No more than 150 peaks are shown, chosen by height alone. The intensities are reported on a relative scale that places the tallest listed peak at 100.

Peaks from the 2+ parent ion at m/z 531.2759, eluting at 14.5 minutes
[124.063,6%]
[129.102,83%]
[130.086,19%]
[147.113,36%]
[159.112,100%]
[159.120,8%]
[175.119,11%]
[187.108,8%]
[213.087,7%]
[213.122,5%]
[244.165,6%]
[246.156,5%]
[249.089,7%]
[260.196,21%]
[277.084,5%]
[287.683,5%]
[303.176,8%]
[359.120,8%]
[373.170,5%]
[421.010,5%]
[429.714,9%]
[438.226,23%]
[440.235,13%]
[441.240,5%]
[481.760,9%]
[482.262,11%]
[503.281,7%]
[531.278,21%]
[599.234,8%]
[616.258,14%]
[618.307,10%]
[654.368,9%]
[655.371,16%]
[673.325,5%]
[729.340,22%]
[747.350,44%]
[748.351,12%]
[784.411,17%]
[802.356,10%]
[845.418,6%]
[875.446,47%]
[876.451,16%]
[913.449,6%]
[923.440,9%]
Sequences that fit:
* SVKEDNEIK (very high, 99%)
Mods: none; Chemical formula: C44H76N12O18; Calculated monoisotopic mass: 1060.5401 Da; Cleavages seen: 6 of 8; Order taken from the database: S1-V2, N6-E7
Annotated peaks: a2 159.11; y1-18 129.10; y7 875.45; y6 747.35; y1 147.11; y7^2 438.23; y6-18 729.34; p^2 531.28; y2 260.20; y1-17 130.09; y7 M+1 876.45; y6 M+1 748.35; b7 802.36; y5 618.31; y7-17^2 429.71; b2 187.11; internal EDN 359.12; y4 503.28; internal KED 373.17

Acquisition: The sample under study is from Marchantia polymorpha. Peptides were produced with trypsin as the protease. Instrument = Orbitrap Exploris 480; fragmentation = HCD.